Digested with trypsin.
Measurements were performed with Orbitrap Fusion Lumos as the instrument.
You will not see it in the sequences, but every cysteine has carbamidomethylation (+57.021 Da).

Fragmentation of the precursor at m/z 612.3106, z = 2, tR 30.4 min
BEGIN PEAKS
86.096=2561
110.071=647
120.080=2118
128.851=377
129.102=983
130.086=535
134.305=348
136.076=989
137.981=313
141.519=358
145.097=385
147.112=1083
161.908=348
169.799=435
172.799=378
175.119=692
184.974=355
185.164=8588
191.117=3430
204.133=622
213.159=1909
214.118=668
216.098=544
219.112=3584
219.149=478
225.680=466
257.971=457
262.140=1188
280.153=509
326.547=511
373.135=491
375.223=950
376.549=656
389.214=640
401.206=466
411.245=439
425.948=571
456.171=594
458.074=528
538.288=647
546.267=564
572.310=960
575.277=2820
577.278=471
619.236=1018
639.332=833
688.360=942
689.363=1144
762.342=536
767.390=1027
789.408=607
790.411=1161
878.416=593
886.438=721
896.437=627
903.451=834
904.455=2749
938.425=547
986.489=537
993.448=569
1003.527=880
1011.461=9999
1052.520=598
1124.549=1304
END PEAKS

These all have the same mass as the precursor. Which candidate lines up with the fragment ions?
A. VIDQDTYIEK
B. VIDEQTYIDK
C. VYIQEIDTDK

B fits best.

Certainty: 0.99
Annotation: 86.096 = imm. L/I | 129.102 = y1-H2O | 130.086 = y1-NH3 | 136.076 = imm. Y | 147.112 = y1 | 185.164 = a2 | 213.159 = b2 | 262.140 = y2 | 373.135 = internal DEQ | 375.223 = y3 | 538.288 = y4 | 639.332 = y5 | 767.390 = y6 | 878.416 = y7-H2O | 896.437 = y7 | 993.448 = y8-H2O | 1011.461 = y8 | 1124.549 = y9